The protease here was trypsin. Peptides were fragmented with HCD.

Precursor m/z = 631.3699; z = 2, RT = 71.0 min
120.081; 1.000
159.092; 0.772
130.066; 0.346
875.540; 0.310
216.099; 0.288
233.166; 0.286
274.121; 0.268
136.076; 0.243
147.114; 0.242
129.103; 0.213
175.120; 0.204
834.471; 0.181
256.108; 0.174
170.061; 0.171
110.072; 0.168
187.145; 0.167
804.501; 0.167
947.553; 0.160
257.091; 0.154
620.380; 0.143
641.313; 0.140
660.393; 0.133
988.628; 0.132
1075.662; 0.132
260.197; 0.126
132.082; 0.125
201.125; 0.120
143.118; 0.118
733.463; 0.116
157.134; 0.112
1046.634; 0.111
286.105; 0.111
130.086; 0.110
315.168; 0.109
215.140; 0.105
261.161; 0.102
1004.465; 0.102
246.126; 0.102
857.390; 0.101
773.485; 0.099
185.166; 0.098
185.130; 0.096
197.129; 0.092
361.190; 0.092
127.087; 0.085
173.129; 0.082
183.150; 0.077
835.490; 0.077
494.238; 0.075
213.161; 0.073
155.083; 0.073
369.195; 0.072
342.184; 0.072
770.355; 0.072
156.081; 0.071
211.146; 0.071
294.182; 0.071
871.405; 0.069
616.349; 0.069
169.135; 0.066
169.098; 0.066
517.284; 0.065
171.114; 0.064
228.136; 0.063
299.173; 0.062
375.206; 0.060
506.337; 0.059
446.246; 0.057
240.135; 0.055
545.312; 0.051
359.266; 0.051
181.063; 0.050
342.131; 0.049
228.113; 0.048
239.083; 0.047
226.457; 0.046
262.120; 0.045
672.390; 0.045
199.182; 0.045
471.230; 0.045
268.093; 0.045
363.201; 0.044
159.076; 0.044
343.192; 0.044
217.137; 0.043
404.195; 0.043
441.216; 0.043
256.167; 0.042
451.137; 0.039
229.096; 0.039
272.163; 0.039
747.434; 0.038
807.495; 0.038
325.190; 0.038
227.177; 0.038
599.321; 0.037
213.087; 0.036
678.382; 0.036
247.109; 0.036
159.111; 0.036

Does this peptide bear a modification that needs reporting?
No modifications to list.

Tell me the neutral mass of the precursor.
Neutral mass = 2 × (m/z − 1.00728) = 1260.725 Da.

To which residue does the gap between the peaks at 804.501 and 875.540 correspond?
It works out to 71.039, which fits alanine (A) (residue mass 71.037).

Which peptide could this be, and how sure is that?
WSIAAINFVLK [99%]

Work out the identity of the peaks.
* 120.081 = immonium F
* 129.103 = y(1)-H2O
* 130.086 = y(1)-NH3
* 147.114 = y(1)
* 159.092 = immonium W
* 246.126 = a(2)
* 256.108 = b(2)-H2O
* 256.167 = internal-IAA
* 260.197 = y(2)
* 272.163 = internal-SIA
* 274.121 = b(2)
* 299.173 = internal-AIN
* 359.266 = y(3)
* 361.190 = internal-NFV
* 369.195 = b(3)-H2O
* 375.206 = internal-INF
* 446.246 = internal-AINF
* 506.337 = y(4)
* 620.380 = y(5)
* 733.463 = y(6)
* 804.501 = y(7)
* 875.540 = y(8)
* 988.628 = y(9)
* 1075.662 = y(10)

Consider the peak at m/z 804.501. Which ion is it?
The m/z 804.501 peak is y(7), meaning the last 7 residues (AINFVLK), charge 1+.